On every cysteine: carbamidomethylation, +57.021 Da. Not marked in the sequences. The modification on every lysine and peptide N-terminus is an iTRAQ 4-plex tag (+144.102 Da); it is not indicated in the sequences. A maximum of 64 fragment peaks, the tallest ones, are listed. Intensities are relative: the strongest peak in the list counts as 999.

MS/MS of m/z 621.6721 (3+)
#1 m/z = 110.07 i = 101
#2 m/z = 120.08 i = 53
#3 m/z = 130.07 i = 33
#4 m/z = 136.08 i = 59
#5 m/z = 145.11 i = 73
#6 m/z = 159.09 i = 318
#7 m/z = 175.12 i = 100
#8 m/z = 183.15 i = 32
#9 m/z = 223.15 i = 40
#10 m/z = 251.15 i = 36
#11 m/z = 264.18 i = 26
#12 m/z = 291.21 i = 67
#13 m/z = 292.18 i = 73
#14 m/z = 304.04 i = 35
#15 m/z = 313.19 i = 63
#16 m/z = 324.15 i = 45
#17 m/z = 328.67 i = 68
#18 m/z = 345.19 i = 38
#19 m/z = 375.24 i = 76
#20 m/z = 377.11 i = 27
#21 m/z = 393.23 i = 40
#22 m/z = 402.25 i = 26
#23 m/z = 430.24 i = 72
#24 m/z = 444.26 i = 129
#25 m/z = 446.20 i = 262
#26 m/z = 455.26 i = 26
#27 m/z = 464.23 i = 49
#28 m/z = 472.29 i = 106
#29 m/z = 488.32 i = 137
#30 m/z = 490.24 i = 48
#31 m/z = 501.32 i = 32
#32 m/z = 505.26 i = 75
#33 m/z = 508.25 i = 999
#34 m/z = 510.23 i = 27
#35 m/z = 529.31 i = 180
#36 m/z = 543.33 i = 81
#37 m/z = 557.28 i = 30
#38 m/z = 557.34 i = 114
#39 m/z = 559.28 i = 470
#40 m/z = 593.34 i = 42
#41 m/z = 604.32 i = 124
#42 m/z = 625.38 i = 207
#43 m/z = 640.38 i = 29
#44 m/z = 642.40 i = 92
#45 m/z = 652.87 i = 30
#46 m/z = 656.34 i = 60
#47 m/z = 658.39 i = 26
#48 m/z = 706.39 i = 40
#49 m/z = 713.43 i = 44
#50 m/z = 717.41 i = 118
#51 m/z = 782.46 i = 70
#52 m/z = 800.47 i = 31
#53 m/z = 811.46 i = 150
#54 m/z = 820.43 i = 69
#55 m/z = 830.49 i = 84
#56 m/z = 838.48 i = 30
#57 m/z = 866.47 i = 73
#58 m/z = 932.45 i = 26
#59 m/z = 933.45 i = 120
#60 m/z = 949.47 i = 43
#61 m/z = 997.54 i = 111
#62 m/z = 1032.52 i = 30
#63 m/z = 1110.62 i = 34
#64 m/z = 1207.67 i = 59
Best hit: EGDLPPLWWHIVTR (prob. 99%)
PTMs: only the fixed ones
Formula: C86[13C]3H131N22[15N]O21
Error: -0.9 ppm
Explained intensity: 40%
Cleavages seen: 10 of 13
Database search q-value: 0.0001
Species: Mus musculus
Order not fixed by the main ion series: E1-D3, V12-T13
Matched peaks:
175.12 → y1
375.24 → y3
488.32 → y4
625.38 → y5
313.19 → y5++
811.46 → y6
997.54 → y7
1110.62 → y8
1207.67 → y9
652.87 → y10++
446.20 → b3
559.28 → b4
656.34 → b5
866.47 → b7
838.48 → a7
510.23 → internal WWH
110.07 → imm(H)
159.09 → imm(W)
145.11 → tag ion

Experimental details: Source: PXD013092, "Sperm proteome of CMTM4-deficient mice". Biological source: Mus musculus. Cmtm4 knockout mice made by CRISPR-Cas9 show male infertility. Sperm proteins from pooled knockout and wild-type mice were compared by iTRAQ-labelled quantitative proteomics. Conditions of this sample: material: sperm; itraq mix: Cmtm4 knockout and wild type. Digestion of the proteins employed trypsin. Spectra from Q Exactive.